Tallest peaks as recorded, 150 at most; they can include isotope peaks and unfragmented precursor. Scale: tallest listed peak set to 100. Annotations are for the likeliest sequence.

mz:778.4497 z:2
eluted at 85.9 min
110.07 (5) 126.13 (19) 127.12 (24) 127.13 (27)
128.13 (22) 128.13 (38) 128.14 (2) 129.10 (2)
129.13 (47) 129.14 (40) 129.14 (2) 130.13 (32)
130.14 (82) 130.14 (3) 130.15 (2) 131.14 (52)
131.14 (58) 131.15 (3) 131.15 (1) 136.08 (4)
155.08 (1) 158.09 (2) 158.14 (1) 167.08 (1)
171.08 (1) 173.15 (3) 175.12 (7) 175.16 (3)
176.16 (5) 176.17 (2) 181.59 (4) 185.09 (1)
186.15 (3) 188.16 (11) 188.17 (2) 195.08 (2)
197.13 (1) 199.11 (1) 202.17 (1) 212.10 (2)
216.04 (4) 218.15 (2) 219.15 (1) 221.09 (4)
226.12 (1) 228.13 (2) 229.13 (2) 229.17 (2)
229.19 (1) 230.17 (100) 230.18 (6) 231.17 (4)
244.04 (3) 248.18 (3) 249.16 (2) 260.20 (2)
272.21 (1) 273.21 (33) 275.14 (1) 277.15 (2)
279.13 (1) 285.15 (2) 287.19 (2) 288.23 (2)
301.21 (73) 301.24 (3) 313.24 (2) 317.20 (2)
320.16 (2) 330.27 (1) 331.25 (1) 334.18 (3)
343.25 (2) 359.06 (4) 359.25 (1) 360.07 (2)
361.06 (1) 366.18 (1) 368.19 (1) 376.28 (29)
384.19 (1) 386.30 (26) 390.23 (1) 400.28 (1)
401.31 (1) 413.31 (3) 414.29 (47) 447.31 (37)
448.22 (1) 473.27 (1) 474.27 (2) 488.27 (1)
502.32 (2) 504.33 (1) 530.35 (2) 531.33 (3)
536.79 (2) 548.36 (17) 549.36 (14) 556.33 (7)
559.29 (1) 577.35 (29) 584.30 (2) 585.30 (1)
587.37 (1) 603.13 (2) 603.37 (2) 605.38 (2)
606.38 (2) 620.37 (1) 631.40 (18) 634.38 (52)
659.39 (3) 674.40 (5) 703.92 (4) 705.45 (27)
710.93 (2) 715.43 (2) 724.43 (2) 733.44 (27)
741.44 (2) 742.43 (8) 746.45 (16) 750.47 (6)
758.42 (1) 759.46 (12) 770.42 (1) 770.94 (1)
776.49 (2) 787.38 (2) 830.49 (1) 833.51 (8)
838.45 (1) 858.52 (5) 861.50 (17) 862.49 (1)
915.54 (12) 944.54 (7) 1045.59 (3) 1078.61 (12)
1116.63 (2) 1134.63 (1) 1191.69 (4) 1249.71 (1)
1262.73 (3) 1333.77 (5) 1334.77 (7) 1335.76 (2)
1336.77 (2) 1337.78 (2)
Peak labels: 376.28 (y1 +K(tmt)) | 447.31 (y2 +A) | 548.36 (y3 +T) | 301.21 (b1 +(tmt)-A) | 414.29 (b2 +I) | 577.35 (b3 +Y) | 634.38 (b4 +G) | 733.44 (b5 +V) | 861.50 (b6 +Q) | 359.25 (y1-NH3) | 530.35 (y3-H2O) | 531.33 (y3-NH3) | 631.40 (y4-CH4SO) | 759.46 (y5-CH4SO) | 858.52 (y6-CH4SO) | 915.54 (y7-CH4SO) | 1078.61 (y8-CH4SO) | 1191.69 (y9-CH4SO) | 715.43 (b5-H2O) | 944.54 (b7-CH4SO) | 1045.59 (b8-CH4SO) | 1116.63 (b9-CH4SO) | 273.21 (a1) | 386.30 (a2) | 606.38 (a4) | 705.45 (a5) | 833.51 (a6) | 746.45 (prec-CH4SO^2+) | 221.09 (internal-YG) | 228.13 (internal-VQ) | 249.16 (internal-IY-CO) | 277.15 (internal-IY) | 285.15 (internal-GVQ) | 320.16 (internal-YGV) | 334.18 (internal-IYG) | 448.22 (internal-YGVQ) | 136.08 (Y immonium) | 230.17 (intact tag) | 126.13 (reporter ion) | 127.12 (reporter ion) | 127.13 (reporter ion) | 128.13 (reporter ion) | 128.13 (reporter ion) | 128.14 (reporter ion) | 129.13 (reporter ion) | 129.14 (reporter ion) | 129.14 (reporter ion) | 130.13 (reporter ion) | 130.14 (reporter ion) | 130.14 (reporter ion) | 130.15 (reporter ion) | 131.14 (reporter ion) | 131.14 (reporter ion) | 131.15 (reporter ion) | 131.15 (reporter ion) | 231.17 (intact tag 13C)
Candidates:
- (tmt)-AIYGVQM(ox)TAK(tmt), 0.99
Modified residues: a TMT 6/10/11-plex tag on the N-terminus, oxidation on M7 and a TMT 6/10/11-plex tag on K10 | Elemental formula: C64[13C]8H120N14[15N]2O19S | Intensity explained: 82% | Cleavages seen: 9 of 9 | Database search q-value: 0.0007 | Measured neutral mass: 1554.885 Da | Order not shown by the fragments: none

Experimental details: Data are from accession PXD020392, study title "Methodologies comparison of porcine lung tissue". The biological source of the sample is Sus scrofa domesticus. The study compares lung proteomes of control pigs and pigs that breathed hydrogen sulfide, using this as a test case for MS2, SPS-MS3 and real-time-search MS3 acquisition of TMT-labelled peptides. All conditions are pooled in one TMT 11-plex, so each run holds a mix of control and H2S samples and differs only in acquisition method. Cleaved with trypsin. Instrument = Orbitrap Fusion Lumos; fragmentation = HCD.